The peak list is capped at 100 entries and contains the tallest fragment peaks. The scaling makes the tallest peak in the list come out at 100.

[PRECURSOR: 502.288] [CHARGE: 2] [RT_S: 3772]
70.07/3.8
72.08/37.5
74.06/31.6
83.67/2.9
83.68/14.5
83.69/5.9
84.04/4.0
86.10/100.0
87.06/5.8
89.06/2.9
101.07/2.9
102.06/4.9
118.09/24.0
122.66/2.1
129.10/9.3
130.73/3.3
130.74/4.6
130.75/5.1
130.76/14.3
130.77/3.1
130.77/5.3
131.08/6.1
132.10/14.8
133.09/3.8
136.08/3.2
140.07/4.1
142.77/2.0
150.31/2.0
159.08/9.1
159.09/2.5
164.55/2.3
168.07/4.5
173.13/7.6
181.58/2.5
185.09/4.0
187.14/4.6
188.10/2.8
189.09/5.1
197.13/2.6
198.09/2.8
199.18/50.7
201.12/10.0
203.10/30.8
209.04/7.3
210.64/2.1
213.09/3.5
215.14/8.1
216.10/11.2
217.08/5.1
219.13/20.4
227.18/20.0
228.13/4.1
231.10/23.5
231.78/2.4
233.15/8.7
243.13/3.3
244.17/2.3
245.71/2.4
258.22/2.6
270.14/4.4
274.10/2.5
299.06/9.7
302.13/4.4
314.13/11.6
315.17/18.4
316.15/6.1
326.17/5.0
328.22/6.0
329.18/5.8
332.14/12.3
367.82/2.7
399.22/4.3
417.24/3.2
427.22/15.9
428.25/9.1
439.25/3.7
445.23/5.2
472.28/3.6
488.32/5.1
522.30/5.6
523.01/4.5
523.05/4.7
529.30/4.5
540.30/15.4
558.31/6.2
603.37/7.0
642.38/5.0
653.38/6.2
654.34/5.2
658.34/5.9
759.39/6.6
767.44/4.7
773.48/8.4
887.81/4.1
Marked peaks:
y1: 132.10
y2: 233.15
y5: 603.37
y7: 773.48
b2: 231.10
b3: 302.13
b5: 529.30
b6: 658.34
y2-H2O: 215.14
y3-H2O: 328.22
b2-H2O: 213.09
a1: 74.06
a2: 203.10
internal EAVK: 428.25
internal KEIT: 472.28
Imm-V: 72.08
Imm-E-H2O: 84.04
Imm-L/I: 86.10
Imm-E: 102.06
Likeliest peptide: TEAVKEITL
Estimated probability: 0.99
Explained intensity: 38%; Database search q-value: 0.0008; Precursor neutral mass: 1002.561 Da

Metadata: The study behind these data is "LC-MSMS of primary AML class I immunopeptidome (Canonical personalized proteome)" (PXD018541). Sample source (organism): Homo sapiens. Experimental condition: material: leukemic blasts; clinical group: acute myeloid leukemia; extract: MHC class I peptides. The spectra come from peptides that were not subjected to protease digestion. MS instrument: Q Exactive HF.